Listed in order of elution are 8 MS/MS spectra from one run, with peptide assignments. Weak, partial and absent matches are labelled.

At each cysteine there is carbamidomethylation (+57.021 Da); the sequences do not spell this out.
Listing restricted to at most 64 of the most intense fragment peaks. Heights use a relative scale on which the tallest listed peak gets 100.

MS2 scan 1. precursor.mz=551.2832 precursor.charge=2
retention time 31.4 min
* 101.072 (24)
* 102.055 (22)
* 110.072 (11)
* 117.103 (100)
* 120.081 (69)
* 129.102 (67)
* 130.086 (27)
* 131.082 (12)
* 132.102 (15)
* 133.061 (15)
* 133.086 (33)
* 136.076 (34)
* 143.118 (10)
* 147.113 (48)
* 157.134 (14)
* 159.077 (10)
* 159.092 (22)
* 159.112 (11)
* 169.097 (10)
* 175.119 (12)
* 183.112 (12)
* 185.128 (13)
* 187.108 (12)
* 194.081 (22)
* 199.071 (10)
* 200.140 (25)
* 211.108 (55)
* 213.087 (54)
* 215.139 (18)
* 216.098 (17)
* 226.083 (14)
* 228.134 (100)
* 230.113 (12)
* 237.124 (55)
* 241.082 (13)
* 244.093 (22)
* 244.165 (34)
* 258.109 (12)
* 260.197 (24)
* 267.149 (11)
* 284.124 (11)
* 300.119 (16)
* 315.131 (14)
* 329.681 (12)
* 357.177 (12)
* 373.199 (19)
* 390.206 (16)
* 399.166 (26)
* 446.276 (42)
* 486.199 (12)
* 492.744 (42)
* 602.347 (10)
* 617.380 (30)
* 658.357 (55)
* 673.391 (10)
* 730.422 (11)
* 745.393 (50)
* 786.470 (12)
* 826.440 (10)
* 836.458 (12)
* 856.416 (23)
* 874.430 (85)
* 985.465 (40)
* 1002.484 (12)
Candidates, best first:
1. VQESPDWLK - very high, 99%
Theoretical neutral mass: 1100.5502 Da
Cleavages seen: 7 of 8
Peak annotations: 101.072: Imm-Q, 102.055: Imm-E, 129.102: y1-H2O, 130.086: y1-NH3, 147.113: y1, 159.092: Imm-W, 200.140: a2, 211.108: b2-NH3, 213.087: int PD, 228.134: b2, 230.113: int QE-CO, 258.109: int QE, 260.197: y2, 300.119: int SPD, 329.681: y5^2+, 357.177: b3, 373.199: y6^2+, 399.166: int PDW, 446.276: y3, 486.199: int SPDW, 492.744: y8-H2O^2+, 658.357: y5, 745.393: y6, 856.416: y7-H2O, 874.430: y7, 985.465: y8-NH3, 1002.484: y8

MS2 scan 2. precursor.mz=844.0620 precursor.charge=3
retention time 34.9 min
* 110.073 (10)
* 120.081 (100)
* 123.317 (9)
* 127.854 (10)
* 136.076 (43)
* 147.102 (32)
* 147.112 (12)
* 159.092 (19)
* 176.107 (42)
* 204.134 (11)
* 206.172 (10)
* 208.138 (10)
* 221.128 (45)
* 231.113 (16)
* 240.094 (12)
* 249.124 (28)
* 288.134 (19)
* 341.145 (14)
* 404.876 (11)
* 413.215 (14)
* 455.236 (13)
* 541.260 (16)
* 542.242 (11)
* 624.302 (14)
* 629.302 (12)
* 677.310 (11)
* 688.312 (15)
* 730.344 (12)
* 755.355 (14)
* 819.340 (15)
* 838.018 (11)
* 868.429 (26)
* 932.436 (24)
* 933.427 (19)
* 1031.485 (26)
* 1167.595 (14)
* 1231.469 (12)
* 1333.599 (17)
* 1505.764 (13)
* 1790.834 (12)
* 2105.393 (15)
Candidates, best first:
1. FTGSGGANGIATYSNTVIMM(+15.99)QHEK - moderate, 80%
2. FTGSGGANGIATYSNTVIM(+15.99)MQHEK - very low, 10%
Too few site-determining ions to place the modification firmly.
Peak annotations, assuming the first: 110.073: Imm-H, 120.081: Imm-F, 136.076: Imm-Y, 147.112: y1, 221.128: a2, 231.113: b2-H2O, 249.124: b2, 288.134: b3-H2O, 413.215: y3, 688.312: y5, 819.340: y6, 868.429: y7-CH4SO, 932.436: y7, 933.427: b11, 1031.485: y8, 1333.599: y11

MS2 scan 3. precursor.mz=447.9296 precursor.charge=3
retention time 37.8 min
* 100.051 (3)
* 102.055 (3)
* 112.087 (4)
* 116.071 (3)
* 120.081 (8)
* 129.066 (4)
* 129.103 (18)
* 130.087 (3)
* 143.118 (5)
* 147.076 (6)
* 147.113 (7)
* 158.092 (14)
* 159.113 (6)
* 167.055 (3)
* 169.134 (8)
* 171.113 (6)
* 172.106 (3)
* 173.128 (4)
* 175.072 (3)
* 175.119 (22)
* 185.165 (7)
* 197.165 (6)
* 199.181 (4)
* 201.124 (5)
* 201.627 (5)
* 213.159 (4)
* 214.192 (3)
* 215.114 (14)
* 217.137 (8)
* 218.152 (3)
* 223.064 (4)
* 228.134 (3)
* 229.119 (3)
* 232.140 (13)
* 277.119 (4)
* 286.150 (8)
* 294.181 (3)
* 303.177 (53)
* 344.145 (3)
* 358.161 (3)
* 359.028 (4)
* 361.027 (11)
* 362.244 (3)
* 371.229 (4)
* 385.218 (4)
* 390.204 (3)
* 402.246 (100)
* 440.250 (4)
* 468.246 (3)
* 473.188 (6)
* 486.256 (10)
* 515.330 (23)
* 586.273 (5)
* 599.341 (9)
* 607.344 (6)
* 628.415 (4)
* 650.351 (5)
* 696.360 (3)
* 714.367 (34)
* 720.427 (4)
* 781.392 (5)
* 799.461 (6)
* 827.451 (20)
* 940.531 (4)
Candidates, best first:
1. KIEDIDLIVAGR - very high, 99%
Theoretical neutral mass: 1340.7664 Da
Cleavages seen: 10 of 11
Peak annotations: 102.055: Imm-E, 112.087: Imm-R-NH3, 129.066: int AG, 143.118: int VA-CO, 158.092: y1-NH3, 171.113: int VA, 175.119: y1, 185.165: int IV-CO, 201.124: int DI-CO, 201.627: y4^2+, 213.159: int IV, 214.192: a2, 215.114: y2-NH3, 228.134: int VAG, 229.119: int DI, 232.140: y2, 286.150: y3-NH3, 303.177: y3, 344.145: int DID, 358.161: int IED, 371.229: b3, 385.218: y4-NH3, 402.246: y4, 468.246: b4-H2O, 473.188: int EDID, 486.256: b4, 515.330: y5, 599.341: b5, 607.344: y11^2+, 628.415: y6, 696.360: b6-H2O, 714.367: b6, 799.461: a7, 827.451: b7, 940.531: b8

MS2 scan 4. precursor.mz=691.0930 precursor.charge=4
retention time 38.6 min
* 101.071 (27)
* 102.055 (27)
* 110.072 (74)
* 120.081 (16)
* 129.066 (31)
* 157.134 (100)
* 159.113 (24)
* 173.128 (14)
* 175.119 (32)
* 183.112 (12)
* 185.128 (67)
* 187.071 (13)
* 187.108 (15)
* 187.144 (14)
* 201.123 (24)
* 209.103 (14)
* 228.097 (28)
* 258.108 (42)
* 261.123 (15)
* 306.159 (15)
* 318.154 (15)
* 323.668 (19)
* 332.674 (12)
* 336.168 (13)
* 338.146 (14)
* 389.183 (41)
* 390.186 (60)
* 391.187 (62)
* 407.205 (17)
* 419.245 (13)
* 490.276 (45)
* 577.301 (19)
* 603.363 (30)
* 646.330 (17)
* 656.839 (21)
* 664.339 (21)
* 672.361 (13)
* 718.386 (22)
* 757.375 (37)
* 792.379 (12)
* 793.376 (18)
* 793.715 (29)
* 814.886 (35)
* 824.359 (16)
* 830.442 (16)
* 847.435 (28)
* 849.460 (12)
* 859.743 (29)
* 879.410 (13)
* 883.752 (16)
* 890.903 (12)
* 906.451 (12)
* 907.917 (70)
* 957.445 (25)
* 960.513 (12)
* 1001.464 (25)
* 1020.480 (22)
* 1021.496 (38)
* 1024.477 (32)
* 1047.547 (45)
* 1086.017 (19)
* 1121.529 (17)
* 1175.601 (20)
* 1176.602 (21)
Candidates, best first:
1. IAPTHAGISVGEDGGSHQSIEDIALMR - very high, 99%
Theoretical neutral mass: 2760.3501 Da
Cleavages seen: 20 of 26
Peak annotations: 101.071: Imm-Q, 102.055: Imm-E, 110.072: Imm-H, 129.066: int AG, 157.134: a2, 159.113: int SV-CO, 173.128: int IS-CO, 175.119: y1, 183.112: int IS-H2O, 185.128: b2, 187.071: int GE, 187.108: int SV, 201.123: int IS, 209.103: int HA, 306.159: y2, 318.154: int PTH-H2O, 336.168: int PTH, 407.205: int APTH, 419.245: y3, 490.276: y4, 603.363: y5, 656.839: y11^2+, 718.386: y6, 757.375: y14^2+, 793.715: y23^3+, 814.886: y15^2+, 830.442: b9-H2O, 847.435: y7, 859.743: y25^3+, 879.410: y16^2+, 907.917: y17^2+, 957.445: y18^2+, 960.513: y8, 1047.547: y9, 1086.017: y21^2+, 1121.529: y22^2+, 1175.601: y10, 1176.602: y10 isotope

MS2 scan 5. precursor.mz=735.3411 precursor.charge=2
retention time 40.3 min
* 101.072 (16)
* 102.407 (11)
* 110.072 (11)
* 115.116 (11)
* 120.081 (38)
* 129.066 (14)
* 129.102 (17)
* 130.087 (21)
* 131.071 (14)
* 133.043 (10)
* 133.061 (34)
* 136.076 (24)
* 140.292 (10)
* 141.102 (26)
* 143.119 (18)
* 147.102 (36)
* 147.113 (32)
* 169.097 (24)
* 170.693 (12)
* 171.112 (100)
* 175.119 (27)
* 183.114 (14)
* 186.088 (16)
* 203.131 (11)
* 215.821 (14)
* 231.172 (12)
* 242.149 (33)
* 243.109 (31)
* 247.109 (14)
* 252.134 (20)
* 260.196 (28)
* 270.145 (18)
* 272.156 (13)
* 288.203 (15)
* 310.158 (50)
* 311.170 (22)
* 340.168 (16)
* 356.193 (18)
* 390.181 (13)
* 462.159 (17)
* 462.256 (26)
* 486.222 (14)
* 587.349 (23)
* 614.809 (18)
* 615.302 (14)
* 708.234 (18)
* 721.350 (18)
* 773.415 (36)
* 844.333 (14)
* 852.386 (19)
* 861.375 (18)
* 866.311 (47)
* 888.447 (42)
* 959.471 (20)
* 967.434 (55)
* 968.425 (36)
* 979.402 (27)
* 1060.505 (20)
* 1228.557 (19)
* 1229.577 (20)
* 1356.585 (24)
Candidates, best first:
1. IGANFDMCVSDIK - very high, 99%
Theoretical neutral mass: 1468.6690 Da
Cleavages seen: 10 of 12
Peak annotations: 120.081: Imm-F, 129.102: y1-H2O, 130.087: y1-NH3, 133.043: Imm-C(cam), 143.119: a2, 147.113: y1, 171.112: b2, 242.149: b3, 243.109: int GAN, 260.196: y2, 356.193: b4, 462.256: y4, 721.350: y6, 852.386: y7, 967.434: y8, 1228.557: y10, 1356.585: y12

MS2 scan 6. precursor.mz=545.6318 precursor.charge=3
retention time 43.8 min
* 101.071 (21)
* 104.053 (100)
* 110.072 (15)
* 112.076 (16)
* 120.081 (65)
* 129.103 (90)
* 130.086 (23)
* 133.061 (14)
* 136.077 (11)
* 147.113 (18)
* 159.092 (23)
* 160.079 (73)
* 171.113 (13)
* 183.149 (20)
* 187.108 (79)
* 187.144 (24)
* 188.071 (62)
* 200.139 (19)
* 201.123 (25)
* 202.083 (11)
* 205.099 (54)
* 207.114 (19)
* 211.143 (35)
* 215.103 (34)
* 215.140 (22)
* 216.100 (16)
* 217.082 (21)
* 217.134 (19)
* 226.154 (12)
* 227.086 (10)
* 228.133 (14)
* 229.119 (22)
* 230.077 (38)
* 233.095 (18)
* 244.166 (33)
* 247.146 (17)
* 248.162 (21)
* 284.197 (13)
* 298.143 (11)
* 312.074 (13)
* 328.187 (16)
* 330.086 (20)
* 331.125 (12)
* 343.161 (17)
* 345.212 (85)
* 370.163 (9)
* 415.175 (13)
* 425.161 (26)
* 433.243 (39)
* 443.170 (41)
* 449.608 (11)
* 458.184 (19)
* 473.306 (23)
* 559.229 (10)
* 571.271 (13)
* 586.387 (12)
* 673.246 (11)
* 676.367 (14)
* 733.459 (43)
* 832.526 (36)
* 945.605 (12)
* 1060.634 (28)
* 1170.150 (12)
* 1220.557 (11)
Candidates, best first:
1. MTDNIDIVFLKPTK - very high, 99%
Theoretical neutral mass: 1633.8749 Da
Cleavages seen: 10 of 13
Peak annotations: 104.053: Imm-M, 120.081: Imm-F, 129.103: y1-H2O, 130.086: y1-NH3, 147.113: y1, 205.099: a2, 233.095: b2, 248.162: y2, 328.187: y3-NH3, 331.125: int TDN, 343.161: int DNI, 345.212: y3, 458.184: int DNID, 473.306: y4, 586.387: y5, 673.246: b6-NH3, 733.459: y6, 832.526: y7, 945.605: y8, 1060.634: y9

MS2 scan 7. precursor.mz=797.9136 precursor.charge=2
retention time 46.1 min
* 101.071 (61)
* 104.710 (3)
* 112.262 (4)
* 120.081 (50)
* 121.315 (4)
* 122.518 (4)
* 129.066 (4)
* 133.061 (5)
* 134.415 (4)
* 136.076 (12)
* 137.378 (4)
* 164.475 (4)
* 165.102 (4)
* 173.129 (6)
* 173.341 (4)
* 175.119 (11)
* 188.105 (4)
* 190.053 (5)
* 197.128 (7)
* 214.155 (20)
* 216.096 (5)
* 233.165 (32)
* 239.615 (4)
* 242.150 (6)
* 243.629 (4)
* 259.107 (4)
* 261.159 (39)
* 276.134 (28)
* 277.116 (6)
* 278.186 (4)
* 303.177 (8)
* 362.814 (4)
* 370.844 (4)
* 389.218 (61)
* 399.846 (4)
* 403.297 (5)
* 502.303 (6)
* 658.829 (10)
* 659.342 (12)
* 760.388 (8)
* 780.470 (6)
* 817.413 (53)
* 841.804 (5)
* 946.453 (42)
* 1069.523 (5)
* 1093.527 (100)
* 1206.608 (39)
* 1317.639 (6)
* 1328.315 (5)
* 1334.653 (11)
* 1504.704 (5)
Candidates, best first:
1. IFQIFEGTNEIQR - very high, 99%
Theoretical neutral mass: 1593.8151 Da
Cleavages seen: 9 of 12
Peak annotations: 101.071: Imm-Q, 120.081: Imm-F, 175.119: y1, 214.155: int QI-CO, 216.096: int TN, 233.165: a2, 242.150: int QI, 259.107: int FE-H2O, 261.159: b2, 276.134: int FQ, 277.116: int FE, 303.177: y2, 389.218: b3, 502.303: b4, 658.829: y11-H2O^2+, 659.342: y5, 760.388: y6, 817.413: y7, 946.453: y8, 1093.527: y9, 1206.608: y10, 1317.639: y11-NH3, 1334.653: y11

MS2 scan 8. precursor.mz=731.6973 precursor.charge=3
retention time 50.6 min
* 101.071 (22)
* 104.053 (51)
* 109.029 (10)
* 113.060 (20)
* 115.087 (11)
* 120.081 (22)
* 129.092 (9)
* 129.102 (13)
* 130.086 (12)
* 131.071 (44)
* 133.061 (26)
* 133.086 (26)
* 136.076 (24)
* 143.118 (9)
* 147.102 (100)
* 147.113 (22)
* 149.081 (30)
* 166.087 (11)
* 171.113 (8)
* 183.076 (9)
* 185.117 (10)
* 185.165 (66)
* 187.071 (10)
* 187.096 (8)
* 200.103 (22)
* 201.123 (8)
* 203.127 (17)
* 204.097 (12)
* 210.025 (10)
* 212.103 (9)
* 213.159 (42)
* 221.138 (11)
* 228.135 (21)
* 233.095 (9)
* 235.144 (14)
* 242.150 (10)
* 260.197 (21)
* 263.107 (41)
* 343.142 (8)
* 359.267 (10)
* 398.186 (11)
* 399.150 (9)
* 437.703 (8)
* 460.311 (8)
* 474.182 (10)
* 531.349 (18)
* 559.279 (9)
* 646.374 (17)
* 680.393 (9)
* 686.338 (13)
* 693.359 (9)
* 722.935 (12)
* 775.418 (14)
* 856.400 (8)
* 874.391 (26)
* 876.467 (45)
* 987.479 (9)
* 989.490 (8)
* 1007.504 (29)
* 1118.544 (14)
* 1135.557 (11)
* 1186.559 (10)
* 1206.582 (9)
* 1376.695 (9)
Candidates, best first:
1. LVMGGPMMGLAQMTEDATVIK - very high, 99%
Theoretical neutral mass: 2192.0713 Da
Cleavages seen: 15 of 20
Peak annotations: 101.071: Imm-Q, 104.053: Imm-M, 129.102: y1-H2O, 130.086: y1-NH3, 143.118: int GL-CO, 147.113: y1, 171.113: int GL, 185.165: a2, 187.071: int DA, 200.103: int AQ, 201.123: int TV, 212.103: int GGP, 213.159: b2, 233.095: int MT, 242.150: int GLA, 260.197: y2, 343.142: int MGGP, 359.267: y3, 460.311: y4, 531.349: y5, 559.279: y10-H2O^2+, 646.374: y6, 686.338: b7, 775.418: y7, 856.400: b9-H2O, 874.391: b9, 876.467: y8, 987.479: b10, 989.490: y9-H2O, 1007.504: y9, 1118.544: y10-NH3, 1135.557: y10, 1186.559: b12, 1206.582: y11, 1376.695: y13

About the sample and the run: The digesting enzyme was trypsin. Spectra were acquired by HCD fragmentation; the instrument was Q Exactive HF.